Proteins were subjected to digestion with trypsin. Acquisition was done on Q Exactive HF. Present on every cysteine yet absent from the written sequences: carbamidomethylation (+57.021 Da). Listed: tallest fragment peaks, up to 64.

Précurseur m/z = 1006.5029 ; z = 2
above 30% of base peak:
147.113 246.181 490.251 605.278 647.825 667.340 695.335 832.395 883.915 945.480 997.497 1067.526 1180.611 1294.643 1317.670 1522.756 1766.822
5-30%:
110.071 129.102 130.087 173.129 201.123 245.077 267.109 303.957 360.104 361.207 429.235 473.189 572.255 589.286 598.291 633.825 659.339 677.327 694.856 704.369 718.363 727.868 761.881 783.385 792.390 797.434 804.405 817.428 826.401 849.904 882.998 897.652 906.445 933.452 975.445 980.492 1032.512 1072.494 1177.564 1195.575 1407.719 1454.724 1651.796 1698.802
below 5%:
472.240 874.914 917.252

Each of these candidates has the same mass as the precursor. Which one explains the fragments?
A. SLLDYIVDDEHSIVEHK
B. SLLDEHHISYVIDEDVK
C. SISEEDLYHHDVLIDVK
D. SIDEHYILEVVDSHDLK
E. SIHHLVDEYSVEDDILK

SLLDEHHISYVIDEDVK, labeled B. Matching b and y ions: 8 for A, 37 for B, 10 for C, 4 for D and 4 for E.

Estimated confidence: 0.99
Interpreted peaks:
imm. H 110.071
y1-H2O 129.102
y1-NH3 130.087
y1 147.113
a2 173.129
b2 201.123
int DE 245.077
y2 246.181
int EH 267.109
int DED 360.104
y3 361.207
b4 429.235
y4-H2O 472.240
int IDED 473.189
y4 490.251
b10-H2O++ 589.286
b10++ 598.291
y5 605.278
b11++ 647.825
y11++ 659.339
a6 667.340
b6-H2O 677.327
b6 695.335
b12++ 704.369
y6 718.363
y12++ 727.868
b13++ 761.881
y13-H2O++ 783.385
y13++ 792.390
a7 804.405
y7 817.428
b14++ 826.401
b7 832.395
y14++ 849.904
b15-H2O++ 874.914
b15++ 883.915
y15++ 906.445
b16++ 933.452
b8 945.480
y8 980.492
parent-H2O++ 997.497
b9 1032.512
y9 1067.526
b10-H2O 1177.564
y10 1180.611
b10 1195.575
b11 1294.643
y11 1317.670
b12 1407.719
y12 1454.724
b13 1522.756
b14 1651.796
y14 1698.802
b15 1766.822